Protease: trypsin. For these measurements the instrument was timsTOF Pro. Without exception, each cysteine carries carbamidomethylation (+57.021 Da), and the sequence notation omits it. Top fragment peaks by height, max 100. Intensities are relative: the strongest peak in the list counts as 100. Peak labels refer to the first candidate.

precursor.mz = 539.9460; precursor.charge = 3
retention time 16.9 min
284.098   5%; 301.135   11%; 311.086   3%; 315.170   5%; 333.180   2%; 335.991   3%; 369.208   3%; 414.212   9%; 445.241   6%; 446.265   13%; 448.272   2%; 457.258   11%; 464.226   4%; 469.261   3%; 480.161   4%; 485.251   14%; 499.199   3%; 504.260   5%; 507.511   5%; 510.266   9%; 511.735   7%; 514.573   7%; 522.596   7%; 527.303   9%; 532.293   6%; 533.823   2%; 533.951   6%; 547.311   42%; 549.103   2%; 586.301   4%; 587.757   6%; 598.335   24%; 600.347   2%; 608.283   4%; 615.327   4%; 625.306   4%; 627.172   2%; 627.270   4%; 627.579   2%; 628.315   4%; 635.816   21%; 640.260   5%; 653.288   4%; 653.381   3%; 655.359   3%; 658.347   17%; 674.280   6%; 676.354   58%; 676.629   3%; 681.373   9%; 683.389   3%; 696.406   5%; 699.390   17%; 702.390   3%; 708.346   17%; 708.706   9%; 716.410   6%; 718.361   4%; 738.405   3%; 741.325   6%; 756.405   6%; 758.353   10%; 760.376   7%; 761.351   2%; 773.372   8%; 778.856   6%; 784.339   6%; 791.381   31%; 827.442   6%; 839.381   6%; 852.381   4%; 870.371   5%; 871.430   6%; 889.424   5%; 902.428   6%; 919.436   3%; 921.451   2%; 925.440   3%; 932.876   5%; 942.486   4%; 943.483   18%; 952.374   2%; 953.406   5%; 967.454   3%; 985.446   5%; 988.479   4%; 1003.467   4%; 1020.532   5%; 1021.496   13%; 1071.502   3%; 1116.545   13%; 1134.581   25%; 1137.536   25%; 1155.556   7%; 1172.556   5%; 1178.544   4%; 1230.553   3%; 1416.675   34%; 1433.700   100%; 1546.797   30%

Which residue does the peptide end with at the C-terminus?
Lysine (K).

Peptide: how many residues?
A total of 14 residues.

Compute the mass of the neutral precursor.
A neutral mass of 1616.816 Da follows from (m/z − 1.00728) × 3.

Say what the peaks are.
315.170 y3-H2O
333.180 y3
414.212 internal IYH
446.265 y4
457.258 a4
485.251 b4
527.303 internal IYHI
547.311 y5
598.335 b5
635.816 y11^2
658.347 y6-H2O
676.354 y6
681.373 b6-H2O
699.390 b6
708.346 y12-H2O^2
773.372 y7-H2O
791.381 y7
827.442 b7
902.428 y8-NH3
919.436 y8
925.440 b8-NH3
942.486 b8
1003.467 y9-NH3
1071.502 b9
1116.545 y10-NH3
1172.556 b10
1416.675 y12-NH3
1433.700 y12
1546.797 y13

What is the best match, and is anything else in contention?
  AIYHITQDETIQ[Deamidated]GK [0.98]

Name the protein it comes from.
NAD-dependent epimerase/dehydratase domain-containing protein (L914_06019, W2JCI6), residues 259 to 272 (not unique: other genes encoding it, 2).

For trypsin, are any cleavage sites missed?
The peptide contains none.

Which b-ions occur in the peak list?
b4, b5, b6, b7, b8, b9 and b10.

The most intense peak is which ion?
m/z 1433.700 is assigned as y12, that is, the last 12 residues (YHITQDETIQGK), charge 1+.